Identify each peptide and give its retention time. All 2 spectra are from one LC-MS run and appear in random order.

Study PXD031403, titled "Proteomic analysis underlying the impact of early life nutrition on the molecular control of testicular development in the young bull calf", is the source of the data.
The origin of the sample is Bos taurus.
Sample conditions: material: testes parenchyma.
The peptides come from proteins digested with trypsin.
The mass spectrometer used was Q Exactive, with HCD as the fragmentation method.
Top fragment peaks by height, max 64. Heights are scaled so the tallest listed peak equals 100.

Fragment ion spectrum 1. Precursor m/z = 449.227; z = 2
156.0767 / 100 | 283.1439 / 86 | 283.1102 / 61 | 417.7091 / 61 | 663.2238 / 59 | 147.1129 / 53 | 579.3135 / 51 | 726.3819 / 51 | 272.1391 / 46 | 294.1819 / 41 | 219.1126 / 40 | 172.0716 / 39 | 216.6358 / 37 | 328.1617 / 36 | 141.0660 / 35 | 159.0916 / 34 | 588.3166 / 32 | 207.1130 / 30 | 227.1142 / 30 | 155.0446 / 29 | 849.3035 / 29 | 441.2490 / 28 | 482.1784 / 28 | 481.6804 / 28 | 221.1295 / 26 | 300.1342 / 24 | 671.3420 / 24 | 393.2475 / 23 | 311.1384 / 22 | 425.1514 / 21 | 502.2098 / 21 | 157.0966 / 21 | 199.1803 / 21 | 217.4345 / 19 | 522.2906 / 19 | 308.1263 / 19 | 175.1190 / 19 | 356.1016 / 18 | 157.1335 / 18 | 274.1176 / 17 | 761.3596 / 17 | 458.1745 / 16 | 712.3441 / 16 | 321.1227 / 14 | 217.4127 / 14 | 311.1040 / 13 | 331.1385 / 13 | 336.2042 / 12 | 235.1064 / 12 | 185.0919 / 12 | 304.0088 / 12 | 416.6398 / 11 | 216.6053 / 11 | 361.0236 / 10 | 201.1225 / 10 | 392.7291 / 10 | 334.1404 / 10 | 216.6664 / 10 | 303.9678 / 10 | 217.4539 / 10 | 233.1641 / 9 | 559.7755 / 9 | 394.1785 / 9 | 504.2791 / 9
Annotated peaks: 147.1129 y1; 155.0446 b2-NH3; 172.0716 b2; 294.1819 y2; 393.2475 y3; 504.2791 y4-H2O; 522.2906 y4; 579.3135 y5; 726.3819 y6
Match: GNFGEVFK
Assignment confidence: 0.99
RT: 52.6 min

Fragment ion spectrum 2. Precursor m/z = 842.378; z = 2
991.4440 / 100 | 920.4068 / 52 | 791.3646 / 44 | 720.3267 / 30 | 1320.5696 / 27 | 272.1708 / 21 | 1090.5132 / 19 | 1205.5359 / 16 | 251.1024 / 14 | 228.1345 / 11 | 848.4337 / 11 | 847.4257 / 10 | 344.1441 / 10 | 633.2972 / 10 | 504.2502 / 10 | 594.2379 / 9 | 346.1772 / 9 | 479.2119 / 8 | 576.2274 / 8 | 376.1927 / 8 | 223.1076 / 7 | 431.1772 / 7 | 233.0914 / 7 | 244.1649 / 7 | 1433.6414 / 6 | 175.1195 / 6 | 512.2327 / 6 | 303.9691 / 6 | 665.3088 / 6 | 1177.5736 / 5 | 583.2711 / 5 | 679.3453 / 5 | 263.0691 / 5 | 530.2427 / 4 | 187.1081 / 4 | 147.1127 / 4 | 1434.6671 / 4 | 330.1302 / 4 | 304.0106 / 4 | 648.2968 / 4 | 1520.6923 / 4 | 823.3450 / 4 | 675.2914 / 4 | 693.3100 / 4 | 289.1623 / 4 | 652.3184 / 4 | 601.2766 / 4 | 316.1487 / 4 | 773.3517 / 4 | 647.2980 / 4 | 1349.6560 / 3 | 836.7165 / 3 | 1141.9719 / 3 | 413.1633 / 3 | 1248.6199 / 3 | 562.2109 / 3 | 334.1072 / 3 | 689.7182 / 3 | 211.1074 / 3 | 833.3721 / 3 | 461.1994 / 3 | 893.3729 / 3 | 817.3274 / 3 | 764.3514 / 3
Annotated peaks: 175.1195 y1; 223.1076 a2; 233.0914 b2-H2O; 251.1024 b2; 289.1623 y2; 316.1487 int SLD; 330.1302 int DDV; 344.1441 int LDD; 346.1772 b3-H2O; 376.1927 y3; 431.1772 int SLDD; 461.1994 b4-H2O; 479.2119 b4; 504.2502 y4; 576.2274 b5-H2O; 594.2379 b5; 633.2972 y5; 675.2914 b6-H2O; 693.3100 b6; 720.3267 y6; 764.3514 b7; 773.3517 y7-H2O; 791.3646 y7; 833.3721 parent-H2O(2+); 893.3729 b8; 920.4068 y8; 991.4440 y9; 1090.5132 y10; 1205.5359 y11; 1320.5696 y12; 1433.6414 y13; 1520.6923 y14
Match: YSLDDVAEASEQSNR
Assignment confidence: 0.99
RT: 52.1 min